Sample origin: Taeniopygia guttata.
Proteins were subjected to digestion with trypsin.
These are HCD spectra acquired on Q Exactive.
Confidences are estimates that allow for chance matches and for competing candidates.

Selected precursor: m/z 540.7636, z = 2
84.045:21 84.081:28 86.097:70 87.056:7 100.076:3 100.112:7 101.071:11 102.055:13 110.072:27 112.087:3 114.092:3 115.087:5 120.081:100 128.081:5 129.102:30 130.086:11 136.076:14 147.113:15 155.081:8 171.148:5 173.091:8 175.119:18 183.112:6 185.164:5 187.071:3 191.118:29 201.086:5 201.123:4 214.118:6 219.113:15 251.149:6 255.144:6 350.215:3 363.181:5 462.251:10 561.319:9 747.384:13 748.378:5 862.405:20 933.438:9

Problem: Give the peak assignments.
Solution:
ion	m/z
imm F	120.081
a2	191.118
imm E-18	84.045
y8	862.405
y1	175.119
b2	219.113
imm E	102.055
y7	747.384
y4	462.251
y5	561.319
y9	933.438
y3	363.181
imm R-17	112.087
AD internal	187.071

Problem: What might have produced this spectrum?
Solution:
  FADGEVVMGR 0.99

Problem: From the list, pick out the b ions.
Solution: b2.

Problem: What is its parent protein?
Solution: Delta(14)-sterol reductase LBR (LBR, H0Z0X1), residues 84 to 93.

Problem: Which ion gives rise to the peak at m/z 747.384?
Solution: Identity of m/z 747.384: y7 - the last 7 residues (GEVVMGR), charge 1+.